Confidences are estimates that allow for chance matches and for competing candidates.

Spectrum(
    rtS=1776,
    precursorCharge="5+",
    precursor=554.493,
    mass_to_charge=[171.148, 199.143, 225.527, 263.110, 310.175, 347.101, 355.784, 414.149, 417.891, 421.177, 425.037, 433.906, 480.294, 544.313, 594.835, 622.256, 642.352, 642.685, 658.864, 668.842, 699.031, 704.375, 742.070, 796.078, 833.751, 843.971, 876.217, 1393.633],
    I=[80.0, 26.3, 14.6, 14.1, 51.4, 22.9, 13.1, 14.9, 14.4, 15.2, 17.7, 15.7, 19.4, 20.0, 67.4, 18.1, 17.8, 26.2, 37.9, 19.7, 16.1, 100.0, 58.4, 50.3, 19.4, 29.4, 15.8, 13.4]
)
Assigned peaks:
544.313 → y9^2
594.835 → y10^2 +T
658.864 → y11^2 +Q
843.971 → y15^2
642.352 → y17^3 +TH
704.375 → y19^3 +GE
742.070 → y20^3 +L
833.751 → y22^3 +DC[Carbamidomethyl]
199.143 → b2 +VV
171.148 → a2
347.101 → int(ADC[Carbamidomethyl])
642.685 → y17^3 iso1
Possible sequences:
1) VVADC[Carbamidomethyl]LGETHGLTVQTEIRKESVAR (90%)
Elemental formula: C116H198N36O40S | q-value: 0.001 | Neutral mass: 2767.429 Da

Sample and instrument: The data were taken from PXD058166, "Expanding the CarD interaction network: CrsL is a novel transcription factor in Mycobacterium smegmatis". In terms of species, the sample is from Mycolicibacterium smegmatis. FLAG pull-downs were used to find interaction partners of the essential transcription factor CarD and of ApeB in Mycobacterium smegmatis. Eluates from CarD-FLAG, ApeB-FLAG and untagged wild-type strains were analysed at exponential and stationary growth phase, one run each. The enzyme used for digestion was trypsin. The measurements used Orbitrap Fusion Lumos as the mass spectrometer and HCD for fragmentation.